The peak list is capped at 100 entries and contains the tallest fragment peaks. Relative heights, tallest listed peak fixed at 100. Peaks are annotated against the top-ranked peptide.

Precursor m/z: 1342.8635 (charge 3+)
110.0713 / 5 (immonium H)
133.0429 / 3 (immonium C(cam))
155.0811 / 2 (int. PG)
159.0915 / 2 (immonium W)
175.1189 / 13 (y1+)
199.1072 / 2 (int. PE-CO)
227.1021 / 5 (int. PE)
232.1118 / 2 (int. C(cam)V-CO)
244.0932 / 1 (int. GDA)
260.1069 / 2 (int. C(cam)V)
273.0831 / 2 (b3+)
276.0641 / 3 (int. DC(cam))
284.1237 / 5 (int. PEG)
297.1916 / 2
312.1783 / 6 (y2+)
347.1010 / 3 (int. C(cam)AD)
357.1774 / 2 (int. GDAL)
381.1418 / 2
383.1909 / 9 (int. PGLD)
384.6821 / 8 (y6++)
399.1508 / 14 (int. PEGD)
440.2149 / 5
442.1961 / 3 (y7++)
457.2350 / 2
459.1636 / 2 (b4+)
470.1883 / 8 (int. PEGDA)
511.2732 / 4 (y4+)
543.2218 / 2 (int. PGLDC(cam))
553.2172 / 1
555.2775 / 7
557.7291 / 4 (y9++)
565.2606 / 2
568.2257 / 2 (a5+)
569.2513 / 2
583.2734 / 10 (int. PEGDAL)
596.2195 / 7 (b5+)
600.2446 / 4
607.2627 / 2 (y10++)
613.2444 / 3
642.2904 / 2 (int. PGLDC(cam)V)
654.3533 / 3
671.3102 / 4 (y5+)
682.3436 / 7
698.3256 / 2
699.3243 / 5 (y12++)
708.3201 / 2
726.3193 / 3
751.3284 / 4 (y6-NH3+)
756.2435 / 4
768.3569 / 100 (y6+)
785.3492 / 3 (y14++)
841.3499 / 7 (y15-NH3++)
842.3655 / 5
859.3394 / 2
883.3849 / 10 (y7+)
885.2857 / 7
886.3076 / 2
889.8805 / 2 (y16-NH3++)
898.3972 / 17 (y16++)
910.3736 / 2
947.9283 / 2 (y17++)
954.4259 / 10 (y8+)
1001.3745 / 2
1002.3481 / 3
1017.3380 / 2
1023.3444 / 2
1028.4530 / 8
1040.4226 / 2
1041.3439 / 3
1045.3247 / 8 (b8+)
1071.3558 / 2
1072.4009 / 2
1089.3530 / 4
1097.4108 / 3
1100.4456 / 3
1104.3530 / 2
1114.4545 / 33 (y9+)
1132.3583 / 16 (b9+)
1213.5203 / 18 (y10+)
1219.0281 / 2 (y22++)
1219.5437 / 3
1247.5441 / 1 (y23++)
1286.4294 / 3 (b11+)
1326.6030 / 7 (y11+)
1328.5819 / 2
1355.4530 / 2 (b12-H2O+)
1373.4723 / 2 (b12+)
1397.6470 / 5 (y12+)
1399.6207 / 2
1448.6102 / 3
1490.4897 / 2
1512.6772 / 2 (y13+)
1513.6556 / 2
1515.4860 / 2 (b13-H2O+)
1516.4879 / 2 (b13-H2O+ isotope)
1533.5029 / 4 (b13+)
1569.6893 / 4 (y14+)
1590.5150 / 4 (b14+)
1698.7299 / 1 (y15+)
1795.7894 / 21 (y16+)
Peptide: (carb)-GDGWHC(cam)EC(cam)SPGSC(cam)GPGLDC(cam)VPEGDALVC(cam)ADPC(cam)QAHR - highly likely
PTMs: carbamylation on the N-terminus, carbamidomethylation on C6, carbamidomethylation on C8, carbamidomethylation on C13, carbamidomethylation on C19, carbamidomethylation on C28 and carbamidomethylation on C32
Formula: C160H240N52O59S6
Precursor mass error: -0.4 ppm
Bond coverage: 25 of 35
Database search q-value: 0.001
From protein: Uromodulin (UMOD, P07911)
Position in protein: 143-178

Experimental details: Species sampled: Homo sapiens. Sample conditions: material: urine; method: Orbitrap Exploris 480, FAIMS 3 compensation voltages, 180 min gradient. Digestion of the proteins employed trypsin. These are HCD spectra.